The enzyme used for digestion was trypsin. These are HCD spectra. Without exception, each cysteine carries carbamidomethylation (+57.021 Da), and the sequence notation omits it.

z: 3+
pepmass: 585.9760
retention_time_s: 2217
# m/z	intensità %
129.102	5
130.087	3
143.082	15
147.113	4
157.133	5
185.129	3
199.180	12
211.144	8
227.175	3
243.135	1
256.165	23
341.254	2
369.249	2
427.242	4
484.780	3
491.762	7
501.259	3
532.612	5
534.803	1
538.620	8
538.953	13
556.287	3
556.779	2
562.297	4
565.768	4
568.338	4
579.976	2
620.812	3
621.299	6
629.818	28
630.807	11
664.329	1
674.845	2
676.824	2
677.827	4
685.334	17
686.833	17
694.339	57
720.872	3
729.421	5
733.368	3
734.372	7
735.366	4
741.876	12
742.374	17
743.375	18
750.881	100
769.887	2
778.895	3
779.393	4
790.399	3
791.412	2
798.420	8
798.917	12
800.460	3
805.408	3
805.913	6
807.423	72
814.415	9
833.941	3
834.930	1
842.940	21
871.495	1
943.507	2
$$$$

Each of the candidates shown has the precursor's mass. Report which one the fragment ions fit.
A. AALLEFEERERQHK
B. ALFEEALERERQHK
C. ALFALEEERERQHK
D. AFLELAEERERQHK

The answer is A. b and y ions with a match: 13 for A, 7 for B, 9 for C and 7 for D.

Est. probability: 99%
Fragment annotation: 129.102 is y1-H2O; 130.087 is y1-NH3; 143.082 is b2; 147.113 is y1; 157.133 is AL-CO internal; 185.129 is AL internal; 199.180 is LL-CO internal; 227.175 is LL internal; 243.135 is LE internal; 256.165 is b3; 341.254 is a4; 369.249 is b4; 427.242 is y6²⁺; 491.762 is y7²⁺; 538.620 is y12³⁺; 538.953 is y12³⁺ M+1; 556.287 is y8²⁺; 562.297 is y13³⁺; 579.976 is prec-H2O³⁺; 620.812 is y9-H2O²⁺; 621.299 is y9-NH3²⁺; 629.818 is y9²⁺; 664.329 is b11-NH3²⁺; 685.334 is y10-H2O²⁺; 694.339 is y10²⁺; 741.876 is y11-H2O²⁺; 742.374 is y11-NH3²⁺; 750.881 is y11²⁺; 798.420 is y12-H2O²⁺; 798.917 is y12-NH3²⁺; 805.408 is b13²⁺; 805.913 is b13²⁺ M+1; 807.423 is y12²⁺; 833.941 is y13-H2O²⁺; 842.940 is y13²⁺